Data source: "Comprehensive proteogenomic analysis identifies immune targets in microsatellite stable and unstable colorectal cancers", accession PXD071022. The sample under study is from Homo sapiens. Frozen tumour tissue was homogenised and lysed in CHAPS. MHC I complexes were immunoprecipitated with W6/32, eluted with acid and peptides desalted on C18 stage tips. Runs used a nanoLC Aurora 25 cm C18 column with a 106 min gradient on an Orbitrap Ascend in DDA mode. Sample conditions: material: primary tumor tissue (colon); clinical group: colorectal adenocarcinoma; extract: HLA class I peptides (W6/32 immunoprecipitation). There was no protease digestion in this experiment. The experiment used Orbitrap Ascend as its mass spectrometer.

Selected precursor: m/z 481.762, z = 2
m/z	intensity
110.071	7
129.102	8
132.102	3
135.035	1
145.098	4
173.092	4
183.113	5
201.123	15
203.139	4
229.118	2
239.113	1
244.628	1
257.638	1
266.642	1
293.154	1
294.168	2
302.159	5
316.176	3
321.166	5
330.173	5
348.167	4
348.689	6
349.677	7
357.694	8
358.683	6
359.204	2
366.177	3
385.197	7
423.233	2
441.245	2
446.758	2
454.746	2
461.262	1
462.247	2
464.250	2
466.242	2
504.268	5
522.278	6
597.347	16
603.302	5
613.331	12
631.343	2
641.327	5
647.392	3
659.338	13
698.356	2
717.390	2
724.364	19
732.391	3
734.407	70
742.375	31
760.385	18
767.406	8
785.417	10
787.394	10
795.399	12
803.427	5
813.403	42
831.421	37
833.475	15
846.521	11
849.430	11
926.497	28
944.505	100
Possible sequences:
- EVHRHTAL (99%)
Mods: none | Molecular formula: C41H67N15O12 | Theoretical neutral mass: 961.5094 Da | Cleavages seen: 7 of 7 | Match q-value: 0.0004 | Protein match: WD repeat-containing protein 7 (WDR7, Q9Y4E6) | Species: Homo sapiens | Observed mass: 961.509 Da
Peak assignments:
110.071	7	imm. H
129.102	8	n/a
132.102	3	y1+
135.035	1	n/a
145.098	4	int. TA-CO
173.092	4	int. TA
183.113	5	n/a
201.123	15	a2+
203.139	4	y2+
229.118	2	b2+
239.113	1	int. HT
244.628	1	n/a
257.638	1	n/a
266.642	1	n/a
293.154	1	n/a
294.168	2	int. HR
302.159	5	n/a
316.176	3	n/a
321.166	5	b5-H2O++
330.173	5	b5++
348.167	4	b3-H2O+
348.689	6	n/a
349.677	7	n/a
357.694	8	n/a
358.683	6	n/a
359.204	2	n/a
366.177	3	b3+
385.197	7	n/a
423.233	2	y4-H2O+
441.245	2	y4+
446.758	2	n/a
454.746	2	n/a
461.262	1	n/a
462.247	2	n/a
464.250	2	n/a
466.242	2	n/a
504.268	5	b4-H2O+
522.278	6	b4+
597.347	16	y5+
603.302	5	n/a
613.331	12	n/a
631.343	2	a5+
641.327	5	b5-H2O+
647.392	3	n/a
659.338	13	b5+
698.356	2	n/a
717.390	2	n/a
724.364	19	n/a
732.391	3	a6+
734.407	70	y6+
742.375	31	b6-H2O+
760.385	18	b6+
767.406	8	n/a
785.417	10	n/a
787.394	10	n/a
795.399	12	n/a
803.427	5	a7+
813.403	42	n/a
831.421	37	b7+
833.475	15	y7+
846.521	11	n/a
849.430	11	n/a
926.497	28	n/a
944.505	100	n/a